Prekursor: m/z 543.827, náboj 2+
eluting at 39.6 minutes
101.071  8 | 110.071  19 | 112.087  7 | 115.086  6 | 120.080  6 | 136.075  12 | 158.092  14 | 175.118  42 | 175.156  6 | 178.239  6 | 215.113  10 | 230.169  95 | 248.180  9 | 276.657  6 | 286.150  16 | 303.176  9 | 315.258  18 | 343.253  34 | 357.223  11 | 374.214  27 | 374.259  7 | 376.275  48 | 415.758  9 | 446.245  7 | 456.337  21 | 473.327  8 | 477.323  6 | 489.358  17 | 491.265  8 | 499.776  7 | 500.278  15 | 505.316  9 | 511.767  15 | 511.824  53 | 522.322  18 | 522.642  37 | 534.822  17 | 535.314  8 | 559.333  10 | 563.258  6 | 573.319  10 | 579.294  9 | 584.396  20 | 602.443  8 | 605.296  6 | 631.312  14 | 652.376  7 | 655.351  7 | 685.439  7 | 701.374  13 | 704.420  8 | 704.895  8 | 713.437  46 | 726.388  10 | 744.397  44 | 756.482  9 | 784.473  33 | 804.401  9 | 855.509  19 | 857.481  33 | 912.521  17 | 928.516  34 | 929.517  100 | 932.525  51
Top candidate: (tmt)-LIQEAAGR (confident)
PTMs: a TMT 6/10/11-plex tag on the N-terminus; Taxon: Felis catus; Residues whose order the peaks leave open: none
Fragment annotation:
101.071	immonium Q
112.087	immonium R-NH3
158.092	y1-NH3
175.118	y1
215.113	y2-NH3
230.169	cleaved tag
286.150	y3-NH3
303.176	y3
315.258	a1
343.253	b1
374.214	y4
456.337	b2
534.822	prec-H2O^2
535.314	prec-NH3^2
584.396	b3
631.312	y6
685.439	a4
713.437	b4
726.388	y7-H2O
744.397	y7
756.482	a5
784.473	b5
855.509	b6

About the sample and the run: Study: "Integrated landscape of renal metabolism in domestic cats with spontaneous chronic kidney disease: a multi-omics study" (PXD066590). Source species: Felis catus. The sample: material: kidney cortex. The sample was digested using trypsin. The instrument was Orbitrap Fusion Lumos.